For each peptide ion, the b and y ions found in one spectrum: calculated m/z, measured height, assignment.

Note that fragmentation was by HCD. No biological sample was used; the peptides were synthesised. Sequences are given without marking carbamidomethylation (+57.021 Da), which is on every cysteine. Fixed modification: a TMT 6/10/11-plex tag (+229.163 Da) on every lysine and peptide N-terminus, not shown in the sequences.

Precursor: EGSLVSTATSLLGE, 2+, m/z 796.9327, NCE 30
715.42/100 = b(5)+, 974.54/44 = b(8)+, 318.17/41 = y(3)+, 802.45/41 = b(6)+, 616.35/33 = b(4)+, 903.50/30 = b(7)+,
1162.62/30 = b(10)+, 205.08/26 = y(2)+, 1075.58/22 = b(9)+, 148.06/19 = y(1)+, 1275.70/19 = b(11)+, 431.25/7 = y(4)+

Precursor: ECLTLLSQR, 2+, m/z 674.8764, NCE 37
846.46/100 = b(5)+, 733.38/97 = b(4)+, 175.12/81 = y(1)+, 990.54/50 = y(8)+, 959.54/44 = b(6)+, 359.21/41 = b(1)+,
519.24/41 = b(2)+, 632.33/34 = b(3)+, 717.43/25 = y(6)+, 830.51/19 = y(7)+, 390.21/16 = y(3)+, 1046.58/16 = b(7)+,
303.18/12 = y(2)+, 503.29/12 = y(4)+, 616.38/12 = y(5)+

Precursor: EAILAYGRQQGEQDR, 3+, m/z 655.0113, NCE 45
175.12/100 = y(1)+, 430.25/90 = b(2)+, 543.33/83 = b(3)+, 359.21/50 = b(1)+, 656.42/44 = b(4)+, 727.46/23 = b(5)+,
604.27/16 = y(5)+, 418.20/15 = y(3)+, 274.13/13 = y(4)++, 290.15/7 = y(2)+, 860.39/7 = y(7)+, 732.33/6 = y(6)+,
547.25/3 = y(4)+, 890.52/3 = b(6)+, 947.54/3 = b(7)+, 552.32/2 = b(8)++, 537.26/1 = y(9)++, 680.38/1 = b(10)++,
802.91/1 = y(14)++

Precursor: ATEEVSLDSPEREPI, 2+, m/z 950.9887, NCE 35
827.43/100 = y(7)+, 1074.55/59 = b(8)+, 660.34/32 = b(4)+, 301.21/25 = b(1)+, 514.30/22 = y(4)+, 759.41/22 = b(5)+,
836.91/22 = b(13)++, 772.39/21 = b(12)++, 846.44/18 = b(6)+, 402.26/16 = b(2)+, 229.15/15 = y(2)+, 531.30/12 = b(3)+,
1142.57/11 = y(10)+, 1161.58/11 = b(9)+, 740.39/9 = y(6)+, 1241.64/7 = y(11)+, 1370.68/7 = y(12)+, 885.44/5 = b(14)++,
1387.68/4 = b(11)+

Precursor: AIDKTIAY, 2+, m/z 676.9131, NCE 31
550.86/100 = b(6)++, 586.38/97 = b(7)++, 494.32/52 = b(5)++, 529.32/49 = b(3)+, 824.51/31 = y(5)+, 301.21/19 = b(1)+,
414.29/11 = b(2)+, 443.79/11 = b(4)++, 939.53/11 = y(6)+, 1052.62/11 = y(7)+, 182.08/2 = y(1)+, 253.12/1 = y(2)+,
886.58/1 = b(4)+, 987.62/1 = b(5)+

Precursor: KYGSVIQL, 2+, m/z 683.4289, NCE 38
497.31/100 = b(5)++, 553.85/66 = b(6)++, 447.78/65 = b(4)++, 617.88/43 = b(7)++, 993.61/18 = b(5)+, 894.54/14 = b(4)+,
587.43/9 = b(1)+, 1106.70/9 = b(6)+, 260.16/8 = y(2)+, 807.51/4 = b(3)+, 132.10/3 = y(1)+, 373.24/2 = y(3)+,
750.49/2 = b(2)+

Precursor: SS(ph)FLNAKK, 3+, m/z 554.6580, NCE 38
589.89/100 = y(6)++, 459.81/55 = y(4)++, 376.28/46 = y(1)+, 317.20/36 = b(1)+, 402.79/33 = y(3)++, 367.27/16 = y(2)++,
484.20/12 = b(2)+, 643.85/6 = b(7)++, 733.53/5 = y(2)+, 918.61/4 = y(4)+, 673.39/3 = y(7)++, 804.57/3 = y(3)+,
631.27/2 = b(3)+, 858.40/2 = b(5)+

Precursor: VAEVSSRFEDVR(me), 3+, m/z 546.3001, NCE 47
288.20/100 = y(2)+, 189.13/39 = y(1)+, 529.32/27 = b(3)+, 400.28/16 = b(2)+, 329.24/13 = b(1)+, 628.39/6 = b(4)+,
675.35/5 = b(10)++, 679.34/4 = y(5)+, 403.23/3 = y(3)+, 715.42/3 = b(5)+, 202.12/2 = y(3)++, 479.78/2 = b(7)++,
532.27/2 = y(4)+, 617.84/2 = b(9)++, 802.45/1 = b(6)+

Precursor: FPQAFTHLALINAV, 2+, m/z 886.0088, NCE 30
621.85/100 = b(9)++, 678.39/56 = b(10)++, 586.33/38 = b(8)++, 529.78/29 = b(7)++, 791.95/15 = b(12)++, 827.47/13 = b(13)++,
734.93/12 = b(11)++, 921.50/8 = b(6)+, 377.24/7 = b(1)+, 1058.56/4 = b(7)+, 820.46/3 = b(5)+, 1171.65/3 = b(8)+,
673.39/2 = b(4)+, 1242.68/2 = b(9)+, 303.17/1 = y(3)+, 602.35/1 = b(3)+, 1355.77/1 = b(10)+, 1394.78/1 = y(13)+

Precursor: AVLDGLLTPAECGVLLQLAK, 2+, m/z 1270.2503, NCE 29
1527.88/100 = y(12)+, 1012.62/92 = b(8)+, 628.39/69 = b(4)+, 911.58/54 = b(7)+, 798.49/38 = b(6)+, 1628.92/38 = y(13)+,
1912.11/31 = y(16)+, 376.28/15 = y(1)+, 400.28/15 = b(2)+, 447.31/15 = y(2)+, 513.36/15 = b(3)+, 560.40/15 = y(3)+,
688.46/15 = y(4)+, 914.62/15 = y(6)+, 1742.01/15 = y(14)+, 685.41/8 = b(5)+, 801.54/8 = y(5)+, 1230.74/8 = y(9)+

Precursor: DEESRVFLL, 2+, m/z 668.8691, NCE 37
603.28/100 = b(3)+, 423.71/92 = b(5)++, 734.46/69 = y(6)+, 546.78/64 = b(7)++, 345.20/60 = b(1)+, 992.54/48 = y(8)+,
474.24/39 = b(2)+, 245.19/35 = y(2)+, 473.25/23 = b(6)++, 690.31/21 = b(4)+, 863.50/15 = y(7)+, 132.10/7 = y(1)+,
647.42/7 = y(5)+, 1092.55/7 = b(7)+

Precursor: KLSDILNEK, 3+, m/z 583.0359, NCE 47
451.79/100 = b(4)++, 376.28/21 = y(1)+, 619.36/13 = y(3)+, 902.57/13 = b(4)+, 294.22/10 = b(1)++, 505.32/8 = y(2)+,
394.28/7 = b(3)++, 508.33/6 = b(5)++, 587.43/6 = b(1)+, 732.45/5 = y(4)+, 350.76/3 = b(2)++, 845.53/3 = y(5)+,
564.87/2 = b(6)++, 621.89/2 = b(7)++, 700.51/1 = b(2)+, 1015.66/1 = b(5)+, 1160.67/1 = y(8)+

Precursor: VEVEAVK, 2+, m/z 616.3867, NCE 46
458.28/100 = b(2)+, 376.28/78 = y(1)+, 686.39/62 = b(4)+, 329.24/55 = b(1)+, 557.35/30 = b(3)+, 757.43/29 = b(5)+,
546.38/26 = y(3)+, 475.34/17 = y(2)+, 675.42/13 = y(4)+, 774.49/7 = y(5)+, 856.50/6 = b(6)+, 903.53/6 = y(6)+

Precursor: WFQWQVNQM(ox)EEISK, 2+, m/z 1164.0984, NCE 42
416.25/100 = b(1)+, 691.38/96 = b(3)+, 563.32/63 = b(2)+, 463.31/60 = y(2)+, 376.28/50 = y(1)+, 1005.51/39 = b(5)+,
877.46/26 = b(4)+, 576.39/23 = y(3)+, 705.43/16 = y(4)+, 834.48/14 = y(5)+, 1104.58/11 = b(6)+, 1218.63/5 = b(7)+